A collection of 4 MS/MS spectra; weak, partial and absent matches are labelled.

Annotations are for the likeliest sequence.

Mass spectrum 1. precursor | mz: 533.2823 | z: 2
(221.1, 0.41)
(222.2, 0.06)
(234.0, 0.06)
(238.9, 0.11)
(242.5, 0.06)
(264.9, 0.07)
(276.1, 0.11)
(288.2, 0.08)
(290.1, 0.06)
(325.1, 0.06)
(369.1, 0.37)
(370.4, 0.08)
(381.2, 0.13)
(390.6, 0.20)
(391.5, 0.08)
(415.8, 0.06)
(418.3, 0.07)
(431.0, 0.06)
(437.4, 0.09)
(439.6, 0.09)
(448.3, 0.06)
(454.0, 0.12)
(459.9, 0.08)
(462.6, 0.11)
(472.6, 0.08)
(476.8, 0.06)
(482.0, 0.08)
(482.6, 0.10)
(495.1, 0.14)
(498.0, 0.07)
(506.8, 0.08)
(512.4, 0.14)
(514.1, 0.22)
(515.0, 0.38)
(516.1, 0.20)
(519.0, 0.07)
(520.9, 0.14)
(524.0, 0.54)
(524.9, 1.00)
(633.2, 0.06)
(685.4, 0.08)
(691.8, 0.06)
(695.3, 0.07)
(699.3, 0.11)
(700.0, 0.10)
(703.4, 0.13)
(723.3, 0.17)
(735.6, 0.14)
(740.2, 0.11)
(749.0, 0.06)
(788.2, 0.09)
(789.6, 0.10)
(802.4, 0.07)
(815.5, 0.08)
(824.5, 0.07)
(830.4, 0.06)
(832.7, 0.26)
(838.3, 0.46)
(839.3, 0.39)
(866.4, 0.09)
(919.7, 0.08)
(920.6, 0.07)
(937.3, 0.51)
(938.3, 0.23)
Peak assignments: 234.0 [y2], 381.2 [y3], 723.3 [y6], 838.3 [y7], 937.3 [y8], 685.4 [b6], 325.1 [b3-18], 524.0 [precursor-18(2+)], 938.3 [y8+i]
Matches:
  KVDENVFSK (0.85)
Matched intensity: 23%
Protein: Reticulon-like protein (KP509_02G059800, A0A8T2VE45)
Precursor neutral mass: 1064.550 Da

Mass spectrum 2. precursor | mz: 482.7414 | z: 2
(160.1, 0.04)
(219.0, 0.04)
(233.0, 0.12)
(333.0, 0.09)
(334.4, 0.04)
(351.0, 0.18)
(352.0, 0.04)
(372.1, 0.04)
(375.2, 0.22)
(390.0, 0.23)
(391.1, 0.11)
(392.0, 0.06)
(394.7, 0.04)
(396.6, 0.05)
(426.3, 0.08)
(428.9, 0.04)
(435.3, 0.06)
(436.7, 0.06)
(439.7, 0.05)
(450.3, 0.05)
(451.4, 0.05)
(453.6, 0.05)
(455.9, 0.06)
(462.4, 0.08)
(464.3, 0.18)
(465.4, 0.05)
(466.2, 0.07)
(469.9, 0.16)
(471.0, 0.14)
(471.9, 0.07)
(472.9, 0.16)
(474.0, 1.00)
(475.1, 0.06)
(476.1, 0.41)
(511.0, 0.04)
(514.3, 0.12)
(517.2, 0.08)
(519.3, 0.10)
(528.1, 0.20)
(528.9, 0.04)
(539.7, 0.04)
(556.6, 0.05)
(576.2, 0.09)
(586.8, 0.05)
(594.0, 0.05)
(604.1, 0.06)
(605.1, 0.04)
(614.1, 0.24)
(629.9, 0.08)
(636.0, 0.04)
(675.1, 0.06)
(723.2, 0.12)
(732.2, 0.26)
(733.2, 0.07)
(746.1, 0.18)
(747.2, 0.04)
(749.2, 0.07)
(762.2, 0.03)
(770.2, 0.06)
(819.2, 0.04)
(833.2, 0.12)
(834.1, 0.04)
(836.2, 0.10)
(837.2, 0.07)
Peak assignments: 517.2 [y5], 604.1 [y6], 675.1 [y7], 732.2 [y8], 833.2 [y9], 233.0 [b2], 576.2 [b7], 372.1 [y3-17], 333.0 [a4], 474.0 [precursor-18(2+)], 733.2 [y8+i], 834.1 [y9+i]
Matches:
  MTGASGAELK (0.70)
Precursor neutral mass: 963.468 Da

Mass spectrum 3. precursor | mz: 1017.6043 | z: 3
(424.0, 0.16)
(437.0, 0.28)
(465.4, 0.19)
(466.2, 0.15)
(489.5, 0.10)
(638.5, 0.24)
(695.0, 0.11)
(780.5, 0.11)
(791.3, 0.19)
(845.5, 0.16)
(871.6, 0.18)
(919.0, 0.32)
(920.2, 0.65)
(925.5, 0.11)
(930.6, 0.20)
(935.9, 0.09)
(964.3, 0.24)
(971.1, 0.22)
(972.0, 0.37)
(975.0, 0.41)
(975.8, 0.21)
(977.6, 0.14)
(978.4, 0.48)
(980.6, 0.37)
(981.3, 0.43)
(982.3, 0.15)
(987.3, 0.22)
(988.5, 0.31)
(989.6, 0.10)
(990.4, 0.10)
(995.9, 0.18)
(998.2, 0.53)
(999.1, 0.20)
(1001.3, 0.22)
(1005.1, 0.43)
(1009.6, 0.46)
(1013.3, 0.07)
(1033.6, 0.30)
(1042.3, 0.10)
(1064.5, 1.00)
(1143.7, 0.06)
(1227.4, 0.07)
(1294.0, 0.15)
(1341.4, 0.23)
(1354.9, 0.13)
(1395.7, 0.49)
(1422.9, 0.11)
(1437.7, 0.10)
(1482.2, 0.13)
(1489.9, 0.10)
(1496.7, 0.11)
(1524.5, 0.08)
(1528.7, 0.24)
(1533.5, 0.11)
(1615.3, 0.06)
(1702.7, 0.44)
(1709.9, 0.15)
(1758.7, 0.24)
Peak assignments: none
Matches: not identified
Precursor neutral mass: 3049.791 Da

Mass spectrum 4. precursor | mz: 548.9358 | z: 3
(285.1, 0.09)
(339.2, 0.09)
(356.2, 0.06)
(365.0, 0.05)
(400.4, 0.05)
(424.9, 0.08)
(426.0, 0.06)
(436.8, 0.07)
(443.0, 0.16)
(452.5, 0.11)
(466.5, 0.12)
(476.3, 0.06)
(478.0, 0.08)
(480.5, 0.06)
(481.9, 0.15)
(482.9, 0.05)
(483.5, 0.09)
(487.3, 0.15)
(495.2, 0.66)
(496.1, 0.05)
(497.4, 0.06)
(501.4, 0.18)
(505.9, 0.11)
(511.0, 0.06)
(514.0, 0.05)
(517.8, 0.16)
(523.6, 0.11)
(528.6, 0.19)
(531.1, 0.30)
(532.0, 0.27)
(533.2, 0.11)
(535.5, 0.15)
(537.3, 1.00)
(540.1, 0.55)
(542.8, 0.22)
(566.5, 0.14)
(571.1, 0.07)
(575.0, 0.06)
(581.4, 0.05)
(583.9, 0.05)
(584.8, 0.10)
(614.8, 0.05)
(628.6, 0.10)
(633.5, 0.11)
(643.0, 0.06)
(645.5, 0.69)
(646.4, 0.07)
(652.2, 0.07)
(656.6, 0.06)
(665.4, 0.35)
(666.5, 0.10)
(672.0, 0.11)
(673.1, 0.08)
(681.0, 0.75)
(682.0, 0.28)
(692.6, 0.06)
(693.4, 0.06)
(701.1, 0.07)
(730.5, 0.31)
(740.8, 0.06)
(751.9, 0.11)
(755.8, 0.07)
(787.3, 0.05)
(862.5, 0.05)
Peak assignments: 566.5 [y10(2+)], 645.5 [y12(2+)], 681.0 [y13(2+)], 730.5 [y14(2+)], 285.1 [b3], 356.2 [b4], 443.0 [b5], 339.2 [b4-17], 672.0 [b14(2+) or y13-18(2+)]
Matches:
  ANVASASTSDTSHIQR (0.85)
Matched intensity: 24%
Protein: DUF7733 domain-containing protein (KP509_31G034700, A0A8T2QX94)
Precursor neutral mass: 1643.786 Da

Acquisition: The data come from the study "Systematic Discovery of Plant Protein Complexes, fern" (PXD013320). The material is from Ceratopteris richardii. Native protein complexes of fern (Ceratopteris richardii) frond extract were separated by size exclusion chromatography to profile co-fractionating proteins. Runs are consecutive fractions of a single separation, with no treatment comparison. Cleavage enzyme: trypsin. MS/MS acquired on Orbitrap Fusion. Fragment m/z values are accurate only to about 0.5.